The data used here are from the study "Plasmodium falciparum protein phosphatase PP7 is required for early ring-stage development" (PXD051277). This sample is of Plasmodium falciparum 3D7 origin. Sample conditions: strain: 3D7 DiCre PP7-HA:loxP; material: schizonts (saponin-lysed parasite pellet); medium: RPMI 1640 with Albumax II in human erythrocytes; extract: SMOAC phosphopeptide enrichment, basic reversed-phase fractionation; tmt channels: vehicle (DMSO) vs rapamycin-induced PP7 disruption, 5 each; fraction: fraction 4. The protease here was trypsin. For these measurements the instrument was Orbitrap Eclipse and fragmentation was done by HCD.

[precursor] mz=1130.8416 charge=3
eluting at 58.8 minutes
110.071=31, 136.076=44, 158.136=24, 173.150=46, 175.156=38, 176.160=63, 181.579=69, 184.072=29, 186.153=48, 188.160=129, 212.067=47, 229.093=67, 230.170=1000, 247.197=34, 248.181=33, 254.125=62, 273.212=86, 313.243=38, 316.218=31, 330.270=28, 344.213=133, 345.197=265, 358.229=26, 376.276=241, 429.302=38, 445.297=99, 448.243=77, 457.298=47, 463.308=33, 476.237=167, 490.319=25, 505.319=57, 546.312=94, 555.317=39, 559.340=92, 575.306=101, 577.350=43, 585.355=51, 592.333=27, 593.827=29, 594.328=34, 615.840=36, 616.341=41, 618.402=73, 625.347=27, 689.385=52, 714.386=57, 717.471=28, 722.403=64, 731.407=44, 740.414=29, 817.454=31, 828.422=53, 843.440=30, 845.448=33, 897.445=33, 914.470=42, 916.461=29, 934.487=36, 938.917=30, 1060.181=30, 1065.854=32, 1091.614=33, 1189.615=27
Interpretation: [TMT6plex]-DMVRNS[Phospho]YNNNNNNNIDVNRYNS[Phospho]K[TMT6plex], probability 0.65; or [TMT6plex]-DMVRNS[Phospho]Y[Phospho]NNNNNNNIDVNRYNSK[TMT6plex], probability 0.25; or [TMT6plex]-DMVRNSY[Phospho]NNNNNNNIDVNRYNS[Phospho]K[TMT6plex], probability 0.10
Source protein: Protein CINCH (PF3D7_0407800, Q9U0K8)
Residues: 587-609
Organism: Plasmodium falciparum
Measured neutral mass: 3389.503 Da
Peaks accounted for for the first candidate: 136.076: imm(Y) | 230.170: intact tag | 345.197: b1 | 376.276: y1 | 445.297: y2-H3PO4 | 448.243: a2 | 476.237: b2 | 546.312: y7-H3PO4++ | 559.340: y3-H3PO4 | 575.306: b3 | 714.386: b4-NH3 | 722.403: y4-H3PO4 | 731.407: b4 | 817.454: a5 | 828.422: b5-NH3 | 845.448: b5 | 914.470: b6-H3PO4 | 1091.614: y7-H3PO4